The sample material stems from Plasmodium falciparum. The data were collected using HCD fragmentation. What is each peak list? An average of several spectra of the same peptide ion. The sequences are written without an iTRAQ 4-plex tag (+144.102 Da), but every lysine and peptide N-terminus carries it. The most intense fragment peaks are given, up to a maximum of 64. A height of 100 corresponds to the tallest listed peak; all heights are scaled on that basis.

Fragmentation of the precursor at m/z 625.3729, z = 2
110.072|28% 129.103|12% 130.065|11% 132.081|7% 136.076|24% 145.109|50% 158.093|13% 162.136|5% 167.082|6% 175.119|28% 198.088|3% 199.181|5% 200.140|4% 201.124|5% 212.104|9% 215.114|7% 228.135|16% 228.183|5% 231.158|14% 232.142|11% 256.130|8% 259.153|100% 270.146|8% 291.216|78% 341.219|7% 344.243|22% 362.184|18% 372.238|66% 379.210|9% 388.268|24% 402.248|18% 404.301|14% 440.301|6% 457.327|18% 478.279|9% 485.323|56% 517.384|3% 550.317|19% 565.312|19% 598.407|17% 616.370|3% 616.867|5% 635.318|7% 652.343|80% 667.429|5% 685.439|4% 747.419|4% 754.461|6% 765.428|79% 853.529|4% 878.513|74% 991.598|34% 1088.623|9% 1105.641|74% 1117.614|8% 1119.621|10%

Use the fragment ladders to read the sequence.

Since the precursor at m/z 625.3729 has charge 2+, its neutral mass is 1248.731 Da.

In the y series, reading runs from the C-terminus and begins at water plus a proton (19.018):
y1 175.119: +156.101 = R
y2 232.142: +57.023 = G
y3 379.210: +147.068 = F
y4 478.279: +99.069 = V
y5 565.312: +87.033 = S
y6 652.343: +87.031 = S
y7 765.428: +113.085 = L/I
y8 878.513: +113.085 = L/I
y9 991.598: +113.085 = L/I
From the last y ion to the whole peptide (MH+): 258.14 = N with the terminal +144.10

The b series is read from the N-terminus and starts from a proton (1.007):
b1 259.153: +258.146 = N with the terminal +144.10
b2 372.238: +113.085 = L/I
b3 485.323: +113.085 = L/I
b4 598.407: +113.084 = L/I
b5 685.439: +87.032 = S

Peptide matched to the spectrum: NILISSVFGR, computed mass 1248.731 Da. Telling L from I takes more than these masses.

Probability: 0.99
Matched peaks:
| m/z | ion |
|---|---|
| 259.153 | b1 |
| 652.343 | y6 |
| 765.428 | y7 |
| 878.513 | y8 |
| 372.238 | b2 |
| 485.323 | b3 |
| 145.109 | cleaved tag |
| 991.598 | y9 |
| 175.119 | y1 |
| 344.243 | a2 |
| 565.312 | y5 |
| 457.327 | a3 |
| 362.184 | y3-NH3 |
| 598.407 | b4 |
| 231.158 | a1 |
| 158.093 | y1-NH3 |
| 232.142 | y2 |
| 478.279 | y4 |
| 379.210 | y3 |
| 215.114 | y2-NH3 |
| 635.318 | y6-NH3 |
| 754.461 | b6-H2O |
| 201.124 | internal IS |
| 616.867 | precursor-NH3^2 |
| 667.429 | b5-H2O |
| 747.419 | y7-H2O |
| 853.529 | b7-H2O |
| 685.439 | b5 |
| 616.370 | precursor-H2O^2 |